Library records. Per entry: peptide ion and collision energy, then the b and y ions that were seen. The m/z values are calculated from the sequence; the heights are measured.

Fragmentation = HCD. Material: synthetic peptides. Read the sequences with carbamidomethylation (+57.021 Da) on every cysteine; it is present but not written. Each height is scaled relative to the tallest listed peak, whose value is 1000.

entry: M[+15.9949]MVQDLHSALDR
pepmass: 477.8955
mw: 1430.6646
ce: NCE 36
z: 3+
| peak_mz | height | ion |
| :-: | :-: | :-: |
| 175.119 | 520 | y1 |
| 279.083 | 220 | b2 |
| 290.146 | 60 | y2 |
| 349.683 | 320 | y6++ |
| 378.152 | 30 | b3 |
| 403.230 | 100 | y3 |
| 406.225 | 60 | y7++ |
| 463.738 | 50 | y8++ |
| 474.267 | 250 | y4 |
| 527.767 | 40 | y9++ |
| 561.299 | 1000 | y5 |
| 577.302 | 110 | y10++ |
| 698.358 | 480 | y6 |
| 811.442 | 190 | y7 |
| 926.469 | 300 | y8 |
| 1054.528 | 150 | y9 |

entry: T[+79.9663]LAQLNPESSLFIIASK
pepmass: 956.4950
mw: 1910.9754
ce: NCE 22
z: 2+
| peak_mz | height | ion |
| :-: | :-: | :-: |
| 234.145 | 80 | y2 |
| 295.105 | 30 | b2 |
| 305.182 | 230 | y3 |
| 366.142 | 110 | b3 |
| 418.266 | 190 | y4 |
| 494.201 | 90 | b4 |
| 531.350 | 70 | y5 |
| 607.285 | 140 | b5 |
| 678.419 | 60 | y6 |
| 721.328 | 150 | b6 |
| 773.927 | 450 | y14++ |
| 809.446 | 230 | y15++ |
| 965.567 | 40 | y9 |
| 1191.662 | 1000 | y11 |
| 1305.705 | 560 | y12 |
| 1418.789 | 240 | y13 |
| 1546.848 | 140 | y14 |
| 1607.808 | 30 | b14 |

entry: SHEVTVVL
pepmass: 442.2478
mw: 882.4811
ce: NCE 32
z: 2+
| peak_mz | height | ion |
| :-: | :-: | :-: |
| 132.102 | 1000 | y1 |
| 225.098 | 567 | b2 |
| 231.170 | 448 | y2 |
| 354.141 | 896 | b3 |
| 453.209 | 627 | b4 |
| 554.257 | 866 | b5 |
| 653.325 | 761 | b6 |
| 752.394 | 149 | b7 |

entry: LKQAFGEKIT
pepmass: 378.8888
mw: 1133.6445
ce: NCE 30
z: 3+
| peak_mz | height | ion |
| :-: | :-: | :-: |
| 120.066 | 1000 | y1 |
| 221.145 | 67 | b4++ |
| 233.150 | 178 | y2 |
| 242.186 | 578 | b2 |
| 274.158 | 67 | y5++ |
| 347.692 | 111 | y6++ |
| 361.245 | 600 | y3 |
| 370.245 | 422 | b3 |
| 441.282 | 556 | b4 |
| 451.758 | 156 | b8++ |
| 490.287 | 156 | y4 |
| 511.287 | 244 | y9++ |
| 547.309 | 956 | y5 |
| 588.350 | 89 | b5 |
| 694.377 | 89 | y6 |
| 765.414 | 67 | y7 |
| 774.414 | 111 | b7 |
| 902.509 | 111 | b8 |

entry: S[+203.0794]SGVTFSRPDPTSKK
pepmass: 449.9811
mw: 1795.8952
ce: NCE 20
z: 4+
| peak_mz | height | ion |
| :-: | :-: | :-: |
| 147.113 | 10 | y1 |
| 280.674 | 20 | y5++ |
| 454.917 | 10 | y12+++ |
| 464.764 | 20 | y8++ |
| 473.925 | 20 | y13+++ |
| 502.935 | 40 | y14+++ |
| 508.280 | 80 | y9++ |
| 560.340 | 80 | y5 |
| 581.814 | 220 | y10++ |
| 632.338 | 1000 | y11++ |
| 681.872 | 120 | y12++ |
| 710.383 | 900 | y13++ |
| 753.899 | 110 | y14++ |
| 772.420 | 20 | y7 |

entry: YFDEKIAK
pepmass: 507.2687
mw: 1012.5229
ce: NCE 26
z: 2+
| peak_mz | height | ion |
| :-: | :-: | :-: |
| 147.113 | 1000 | y1 |
| 218.150 | 560 | y2 |
| 331.234 | 290 | y3 |
| 555.209 | 140 | b4 |
| 683.304 | 300 | b5 |
| 796.388 | 330 | b6 |
| 867.425 | 550 | b7 |

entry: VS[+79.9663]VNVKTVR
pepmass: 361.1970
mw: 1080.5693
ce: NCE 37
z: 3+
| peak_mz | height | ion |
| :-: | :-: | :-: |
| 175.119 | 490 | y1 |
| 252.169 | 30 | y4++ |
| 274.187 | 130 | y2 |
| 301.703 | 60 | y5++ |
| 358.724 | 70 | y6++ |
| 375.235 | 650 | y3 |
| 503.330 | 1000 | y4 |
| 602.398 | 560 | y5 |
| 716.441 | 500 | y6 |

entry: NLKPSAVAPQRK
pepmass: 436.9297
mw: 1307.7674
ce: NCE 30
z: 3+
| peak_mz | height | ion |
| :-: | :-: | :-: |
| 147.113 | 10 | y1 |
| 264.666 | 350 | y4++ |
| 300.185 | 130 | y5++ |
| 303.214 | 20 | y2 |
| 306.179 | 20 | b6++ |
| 349.719 | 20 | y6++ |
| 356.229 | 100 | b3 |
| 385.238 | 20 | y7++ |
| 428.754 | 50 | y8++ |
| 431.272 | 70 | y3 |
| 477.280 | 480 | y9++ |
| 528.325 | 1000 | y4 |
| 540.314 | 20 | b5 |
| 541.327 | 20 | y10++ |
| 599.362 | 460 | y5 |
| 611.351 | 440 | b6 |
| 698.431 | 110 | y6 |
| 710.420 | 210 | b7 |
| 769.468 | 90 | y7 |
| 781.457 | 20 | b8 |
| 856.500 | 110 | y8 |
| 953.553 | 30 | y9 |

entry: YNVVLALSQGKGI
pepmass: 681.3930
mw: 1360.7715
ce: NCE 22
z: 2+
| peak_mz | height | ion |
| :-: | :-: | :-: |
| 132.102 | 40 | y1 |
| 189.123 | 250 | y2 |
| 278.114 | 980 | b2 |
| 317.218 | 80 | y3 |
| 374.240 | 270 | y4 |
| 377.182 | 1000 | b3 |
| 476.250 | 500 | b4 |
| 502.298 | 120 | y5 |
| 542.840 | 40 | y11++ |
| 587.335 | 30 | b11++ |
| 589.330 | 980 | y6 |
| 615.846 | 220 | b12++ |
| 660.372 | 340 | b6 |
| 702.414 | 410 | y7 |
| 773.452 | 860 | y8 |
| 860.488 | 60 | b8 |
| 886.536 | 690 | y9 |
| 985.604 | 470 | y10 |
| 988.546 | 40 | b9 |
| 1045.568 | 40 | b10 |
| 1084.672 | 210 | y11 |
| 1173.663 | 80 | b11 |
| 1198.715 | 30 | y12 |
| 1230.684 | 60 | b12 |

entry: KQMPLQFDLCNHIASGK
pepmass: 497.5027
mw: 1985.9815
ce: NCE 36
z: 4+
| peak_mz | height | ion |
| :-: | :-: | :-: |
| 147.113 | 587 | y1 |
| 204.134 | 351 | y2 |
| 257.161 | 82 | b2 |
| 291.166 | 722 | y3 |
| 362.203 | 649 | y4 |
| 388.201 | 1000 | b3 |
| 443.714 | 278 | y8++ |
| 475.287 | 237 | y5 |
| 485.254 | 742 | b4 |
| 500.256 | 381 | y9++ |
| 557.769 | 237 | y10++ |
| 598.338 | 690 | b5 |
| 612.346 | 216 | y6 |
| 631.303 | 247 | y11++ |
| 726.397 | 443 | b6 |
| 886.420 | 392 | y8 |
| 999.504 | 206 | y9 |
| 1114.531 | 82 | y10 |

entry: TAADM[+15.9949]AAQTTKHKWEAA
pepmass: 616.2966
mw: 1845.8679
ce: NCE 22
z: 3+
| peak_mz | height | ion |
| :-: | :-: | :-: |
| 161.092 | 20 | y2 |
| 173.092 | 420 | b2 |
| 244.129 | 90 | b3 |
| 290.135 | 90 | y3 |
| 359.156 | 40 | b4 |
| 506.192 | 20 | b5 |
| 577.229 | 10 | b6 |
| 600.312 | 40 | y10++ |
| 604.309 | 20 | y5 |
| 635.831 | 60 | y11++ |
| 671.349 | 90 | y12++ |
| 686.338 | 10 | b13++ |
| 741.368 | 30 | y6 |
| 744.867 | 130 | y13++ |
| 802.380 | 270 | y14++ |
| 837.899 | 1000 | y15++ |
| 843.899 | 30 | b15++ |
| 873.417 | 50 | y16++ |
| 879.417 | 10 | b16++ |

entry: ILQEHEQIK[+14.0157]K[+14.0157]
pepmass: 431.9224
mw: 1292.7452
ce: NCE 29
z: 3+
| peak_mz | height | ion |
| :-: | :-: | :-: |
| 161.128 | 100 | y1 |
| 227.175 | 70 | b2 |
| 303.239 | 50 | y2 |
| 405.745 | 200 | y6++ |
| 416.323 | 20 | y3 |
| 470.267 | 160 | y7++ |
| 534.296 | 400 | y8++ |
| 544.382 | 50 | y4 |
| 590.838 | 1000 | y9++ |
| 673.424 | 90 | y5 |
| 810.483 | 110 | y6 |
| 878.437 | 10 | b7 |
| 939.526 | 80 | y7 |

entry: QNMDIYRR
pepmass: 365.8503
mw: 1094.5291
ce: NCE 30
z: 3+
| peak_mz | height | ion |
| :-: | :-: | :-: |
| 175.119 | 230 | y1 |
| 247.645 | 200 | y3++ |
| 304.187 | 1000 | y4++ |
| 361.701 | 420 | y5++ |
| 427.221 | 420 | y6++ |
| 461.216 | 30 | b7++ |
| 484.243 | 200 | y7++ |
| 494.283 | 40 | y3 |
| 722.394 | 20 | y5 |